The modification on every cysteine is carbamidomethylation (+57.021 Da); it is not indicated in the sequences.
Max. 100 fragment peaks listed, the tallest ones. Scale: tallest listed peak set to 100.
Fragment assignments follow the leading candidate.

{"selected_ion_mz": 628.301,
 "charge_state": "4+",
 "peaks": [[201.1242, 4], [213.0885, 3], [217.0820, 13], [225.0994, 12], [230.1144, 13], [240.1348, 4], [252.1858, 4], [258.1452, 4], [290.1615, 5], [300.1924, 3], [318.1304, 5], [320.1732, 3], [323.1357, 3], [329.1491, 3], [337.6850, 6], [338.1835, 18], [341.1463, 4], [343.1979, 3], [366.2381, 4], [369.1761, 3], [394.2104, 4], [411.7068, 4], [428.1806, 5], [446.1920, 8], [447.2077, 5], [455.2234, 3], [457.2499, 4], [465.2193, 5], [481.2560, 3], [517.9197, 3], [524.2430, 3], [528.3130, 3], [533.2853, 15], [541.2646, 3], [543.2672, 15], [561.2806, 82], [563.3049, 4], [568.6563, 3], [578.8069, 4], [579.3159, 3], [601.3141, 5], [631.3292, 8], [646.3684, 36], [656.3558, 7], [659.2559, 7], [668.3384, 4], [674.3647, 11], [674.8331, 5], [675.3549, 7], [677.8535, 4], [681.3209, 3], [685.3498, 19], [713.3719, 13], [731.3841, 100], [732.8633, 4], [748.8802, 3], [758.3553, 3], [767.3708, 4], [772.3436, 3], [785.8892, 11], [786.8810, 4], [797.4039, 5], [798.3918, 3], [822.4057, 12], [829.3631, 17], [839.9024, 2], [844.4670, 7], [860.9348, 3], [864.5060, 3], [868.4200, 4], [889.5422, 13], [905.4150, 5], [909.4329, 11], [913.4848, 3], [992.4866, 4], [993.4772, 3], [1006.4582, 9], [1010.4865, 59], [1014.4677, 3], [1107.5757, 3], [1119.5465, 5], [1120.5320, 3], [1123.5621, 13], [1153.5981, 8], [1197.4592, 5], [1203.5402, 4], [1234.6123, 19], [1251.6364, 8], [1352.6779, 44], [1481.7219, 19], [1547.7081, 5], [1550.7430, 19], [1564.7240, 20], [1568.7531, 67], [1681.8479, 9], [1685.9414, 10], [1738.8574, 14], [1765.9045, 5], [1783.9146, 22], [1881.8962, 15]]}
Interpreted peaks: {"y(2)+": 252.1858, "y(4)+": 481.2560, "y(6)+": 685.3498, "y(7)+": 822.4057, "y(7)++": 411.7068, "y(8)+": 909.4329, "y(8)++": 455.2234, "y(9)+": 1010.4865, "y(10)+": 1123.5621, "y(11)+": 1251.6364, "y(12)+": 1352.6779, "y(13)+": 1481.7219, "y(14)+": 1568.7531, "y(15)+": 1681.8479, "y(15)+++": 561.2806, "y(16)+": 1738.8574, "b(2)+": 225.0994, "b(3)+": 338.1835, "b(6)+": 659.2559, "b(7)+": 772.3436, "b(8)+": 829.3631, "y(11)-NH3+": 1234.6123, "y(14)-H2O+": 1550.7430, "y(16)-H2O++": 860.9348, "b(3)-H2O+": 320.1732, "b(7)-H3PO4+": 674.3647, "b(7)-H3PO4++": 337.6850, "b(8)-H3PO4+": 731.3841, "b(9)-H3PO4+": 844.4670, "internal SL": 201.1242, "internal SE": 217.0820, "internal TQ": 230.1144, "internal GLS-H2O": 240.1348, "internal GLS": 258.1452, "internal SET": 318.1304, "internal TQI": 343.1979, "internal SETQ": 446.1920}
Putative peptide: HSLPS(+79.97)GLGLSETQITSHGFDNTK(+4.03) [99%]
PTMs: phosphorylation on S5 and a SILAC label on K23
Elemental formula: C104H161[2H]4N30O40P
Theoretical neutral mass: 2509.1788 Da
Bond coverage: 16 of 22
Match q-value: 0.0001
Taxon: Homo sapiens
Order not shown by the fragments: H1-S2, P4-G6, G18-F19, D20-N21, T22-K23

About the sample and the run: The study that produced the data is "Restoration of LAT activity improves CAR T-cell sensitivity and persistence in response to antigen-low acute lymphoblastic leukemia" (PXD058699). Sample species: Homo sapiens. The digesting enzyme was trypsin. Source instrument: Q Exactive HF-X. Fragment peaks have been charge-reduced to 1+ wherever their charge could be determined.